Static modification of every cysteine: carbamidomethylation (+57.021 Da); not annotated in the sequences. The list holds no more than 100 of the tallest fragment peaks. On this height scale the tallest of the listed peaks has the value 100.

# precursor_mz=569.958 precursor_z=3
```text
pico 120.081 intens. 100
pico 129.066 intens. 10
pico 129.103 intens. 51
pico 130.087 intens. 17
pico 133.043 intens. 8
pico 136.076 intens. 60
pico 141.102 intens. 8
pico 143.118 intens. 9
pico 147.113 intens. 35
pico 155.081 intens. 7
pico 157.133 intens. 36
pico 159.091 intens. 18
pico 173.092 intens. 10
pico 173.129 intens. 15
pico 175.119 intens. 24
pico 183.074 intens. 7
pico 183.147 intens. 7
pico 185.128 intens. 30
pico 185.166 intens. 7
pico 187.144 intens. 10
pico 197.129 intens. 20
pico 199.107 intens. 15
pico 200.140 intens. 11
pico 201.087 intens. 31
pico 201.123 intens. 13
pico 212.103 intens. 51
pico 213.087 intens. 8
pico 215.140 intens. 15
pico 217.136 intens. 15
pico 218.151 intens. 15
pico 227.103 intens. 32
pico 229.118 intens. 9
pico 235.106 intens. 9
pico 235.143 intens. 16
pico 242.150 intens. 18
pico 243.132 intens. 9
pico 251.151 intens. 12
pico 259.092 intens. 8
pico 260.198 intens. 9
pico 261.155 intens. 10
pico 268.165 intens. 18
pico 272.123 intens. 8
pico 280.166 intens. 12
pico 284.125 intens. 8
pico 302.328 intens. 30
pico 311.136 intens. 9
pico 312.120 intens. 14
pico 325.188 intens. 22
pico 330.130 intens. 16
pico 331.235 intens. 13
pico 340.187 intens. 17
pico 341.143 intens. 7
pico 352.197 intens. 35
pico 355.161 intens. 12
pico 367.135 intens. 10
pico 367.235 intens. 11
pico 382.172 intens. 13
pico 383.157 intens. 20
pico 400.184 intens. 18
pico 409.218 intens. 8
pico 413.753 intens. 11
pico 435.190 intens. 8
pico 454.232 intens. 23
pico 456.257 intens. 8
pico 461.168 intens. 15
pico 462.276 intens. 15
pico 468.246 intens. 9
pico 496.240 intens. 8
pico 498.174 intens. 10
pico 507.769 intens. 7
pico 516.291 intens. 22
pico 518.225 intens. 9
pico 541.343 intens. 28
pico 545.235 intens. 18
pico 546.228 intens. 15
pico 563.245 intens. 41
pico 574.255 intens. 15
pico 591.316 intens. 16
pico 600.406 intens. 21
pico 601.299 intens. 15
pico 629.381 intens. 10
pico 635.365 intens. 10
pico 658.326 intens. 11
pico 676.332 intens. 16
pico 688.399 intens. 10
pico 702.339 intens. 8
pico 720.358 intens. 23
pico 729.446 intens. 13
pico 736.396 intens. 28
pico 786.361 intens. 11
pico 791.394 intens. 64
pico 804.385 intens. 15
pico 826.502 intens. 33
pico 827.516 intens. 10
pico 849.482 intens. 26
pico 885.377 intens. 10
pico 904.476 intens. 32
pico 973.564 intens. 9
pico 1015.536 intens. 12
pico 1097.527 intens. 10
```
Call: QAEAYIQIAEEMLAK (very strong)
Modified residues: none; Formula: C75H122N18O25S; Share of listed intensity explained: 35%; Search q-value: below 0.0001
Fragment ions: 791.394 (y_7), 136.076 (immonium Y), 129.103 (y_1-18), 563.245 (b_5), 147.113 (y_1), 904.476 (y_8), 720.358 (y_6), 383.157 (b_4-17), 545.235 (b_5-18), 400.184 (b_4), 130.087 (y_1-17), 330.130 (internal AEE), 676.332 (b_6), 591.316 (y_5), 804.385 (b_7), 218.151 (y_2), 546.228 (b_5-17), 462.276 (y_4), 461.168 (internal AEEM), 312.120 (b_3-17), 382.172 (b_4-18), 201.123 (y_2-17), 331.235 (y_3), 658.326 (b_6-18), 200.140 (y_2-18), 311.136 (b_3-18), 435.190 (internal AEAY), 702.339 (y_6-18), 272.123 (internal AEA), 183.074 (b_2-17), 507.769 (y_9-18(2+))

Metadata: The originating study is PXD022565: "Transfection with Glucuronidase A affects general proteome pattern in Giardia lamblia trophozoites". The sample originates from Giardia duodenalis assemblage B. The sample: strain: WBC6; material: trophozoites; genotype: wild type (untransfected); medium: modified TYI-S-33. Protein cleavage by trypsin. Note that the data were acquired on Q Exactive HF with HCD fragmentation.